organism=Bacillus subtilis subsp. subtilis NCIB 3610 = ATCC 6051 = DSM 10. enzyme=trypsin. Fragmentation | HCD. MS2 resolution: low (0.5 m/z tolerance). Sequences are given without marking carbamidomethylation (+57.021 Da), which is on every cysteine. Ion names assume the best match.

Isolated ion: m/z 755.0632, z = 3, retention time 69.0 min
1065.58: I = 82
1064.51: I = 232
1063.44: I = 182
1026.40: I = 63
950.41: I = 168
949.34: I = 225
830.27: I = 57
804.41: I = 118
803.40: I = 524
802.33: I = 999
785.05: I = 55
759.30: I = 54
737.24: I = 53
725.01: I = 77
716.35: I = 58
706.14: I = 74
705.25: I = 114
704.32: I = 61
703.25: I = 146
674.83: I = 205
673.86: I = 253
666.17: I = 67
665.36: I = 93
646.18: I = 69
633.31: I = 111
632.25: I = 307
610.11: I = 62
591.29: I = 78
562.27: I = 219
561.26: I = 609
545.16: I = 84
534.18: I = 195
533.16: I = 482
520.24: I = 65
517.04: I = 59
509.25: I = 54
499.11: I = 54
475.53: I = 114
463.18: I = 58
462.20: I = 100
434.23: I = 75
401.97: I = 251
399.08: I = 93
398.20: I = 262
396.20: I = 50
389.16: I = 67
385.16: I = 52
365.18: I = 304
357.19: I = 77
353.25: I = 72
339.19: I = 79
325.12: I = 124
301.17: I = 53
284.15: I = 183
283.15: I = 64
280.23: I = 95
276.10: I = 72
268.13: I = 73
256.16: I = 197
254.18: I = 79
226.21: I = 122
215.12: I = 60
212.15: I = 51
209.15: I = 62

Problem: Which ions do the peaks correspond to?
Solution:
209.15 b2
276.10 y2
353.25 y6++
365.18 b4
389.16 y3
462.20 b5
520.24 y4
561.26 b6
562.27 b6 iso1
591.29 y5
632.25 b7
633.31 b7 iso1
673.86 y11++
703.25 b8
704.32 b8 iso1
705.25 y6
802.33 y7
803.40 y7 iso1
949.34 y8
950.41 y8 iso1
1063.44 y9

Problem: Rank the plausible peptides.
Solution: (-17.03)-QPVGPVAAITPWNFPNAMITR
Certainty: high

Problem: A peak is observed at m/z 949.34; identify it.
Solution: Ion: y8. m/z: 949.34. Corresponds to the last 8 residues (FPNAMITR), charge 1+.

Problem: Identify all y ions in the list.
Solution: y2, y3, y4, y5, y6, y7, y8, y9 and y11.